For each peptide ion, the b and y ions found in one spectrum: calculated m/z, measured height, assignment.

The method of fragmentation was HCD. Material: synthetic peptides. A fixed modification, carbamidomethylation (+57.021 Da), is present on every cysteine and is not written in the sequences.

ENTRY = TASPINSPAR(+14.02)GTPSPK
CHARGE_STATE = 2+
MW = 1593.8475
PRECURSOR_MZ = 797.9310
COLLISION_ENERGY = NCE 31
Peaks
(173.092 12) b2
(244.166 39) y2
(260.124 4) b3
(428.250 17) y4
(563.304 4) y11++
(584.304 4) b6
(668.373 100) y13++
(711.889 50) y14++
(747.407 3) y15++
(924.526 24) y9
(1011.558 17) y10
(1125.601 26) y11
(1167.612 21) b12
(1238.685 4) y12
(1335.738 15) y13
(1351.696 20) b14

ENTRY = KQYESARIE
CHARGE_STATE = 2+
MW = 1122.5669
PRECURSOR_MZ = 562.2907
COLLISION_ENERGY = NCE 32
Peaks
(257.161 7) b2
(261.145 3) y2
(417.246 3) y3
(420.224 2) b3
(432.222 5) b7++
(488.283 5) y4
(575.315 20) y5
(704.357 24) y6
(867.421 100) y7
(995.479 56) y8

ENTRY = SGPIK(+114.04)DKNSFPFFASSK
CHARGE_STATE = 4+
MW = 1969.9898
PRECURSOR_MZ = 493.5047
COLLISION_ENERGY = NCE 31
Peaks
(145.061 11) b2
(147.113 12) y1
(234.145 18) y2
(242.114 13) b3
(270.145 8) y5++
(321.177 37) y3
(347.849 2) b9+++
(355.198 9) b4
(392.214 92) y4
(420.732 2) b7++
(477.754 7) b8++
(478.245 2) b12+++
(521.270 29) b9++
(539.282 100) y5
(577.302 3) y14+++
(594.804 32) b10++
(597.336 7) b5
(643.330 11) b11++
(686.351 34) y6
(712.362 4) b6
(716.865 9) b12++
(783.404 40) y7
(840.457 2) b7
(954.500 3) b8
(1188.601 3) b10

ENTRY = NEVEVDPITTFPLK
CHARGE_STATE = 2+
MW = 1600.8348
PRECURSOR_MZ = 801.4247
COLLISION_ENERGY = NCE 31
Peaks
(147.113 27) y1
(244.093 100) b2
(260.197 9) y2
(343.161 61) b3
(357.250 34) y3
(458.779 5) y8++
(472.204 34) b4
(504.318 16) y4
(605.366 11) y5
(706.413 16) y6
(916.550 86) y8
(1031.577 59) y9
(1130.646 41) y10
(1259.688 57) y11
(1358.757 27) y12

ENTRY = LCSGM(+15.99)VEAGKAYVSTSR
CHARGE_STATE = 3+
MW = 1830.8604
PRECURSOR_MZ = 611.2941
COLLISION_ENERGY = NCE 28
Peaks
(175.119 2) y1
(274.122 23) b2
(450.231 8) y4
(520.280 5) y10++
(549.299 6) y5
(560.760 3) b11++
(584.801 6) y11++
(634.336 7) y12++
(707.853 5) y13++
(712.362 10) y6
(736.364 16) y14++
(779.880 100) y15++
(783.400 13) y7
(859.895 35) y16++
(968.516 5) y9
(1039.553 5) y10
(1168.596 6) y11

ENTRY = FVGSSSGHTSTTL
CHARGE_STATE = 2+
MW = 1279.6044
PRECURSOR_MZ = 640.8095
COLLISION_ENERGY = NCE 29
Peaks
(132.102 46) y1
(233.150 100) y2
(391.198 16) b4
(659.336 16) y6
(716.357 39) y7
(759.342 24) b8
(803.389 61) y8
(860.390 14) b9
(890.421 93) y9
(1048.469 38) b11
(1149.517 12) b12

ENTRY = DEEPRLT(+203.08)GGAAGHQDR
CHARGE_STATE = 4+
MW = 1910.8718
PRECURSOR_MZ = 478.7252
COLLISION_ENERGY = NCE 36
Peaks
(175.119 66) y1
(245.077 82) b2
(278.135 67) y4++
(290.146 15) y2
(306.646 44) y5++
(314.140 1) b5++
(342.165 38) y6++
(374.119 6) b3
(377.683 9) y7++
(406.194 11) y8++
(418.204 71) y3
(434.705 6) y9++
(555.263 38) y4
(612.285 100) y5
(627.273 9) b5
(683.322 49) y6
(740.357 3) b6
(754.359 10) y7
(811.381 9) y8
(868.402 17) y9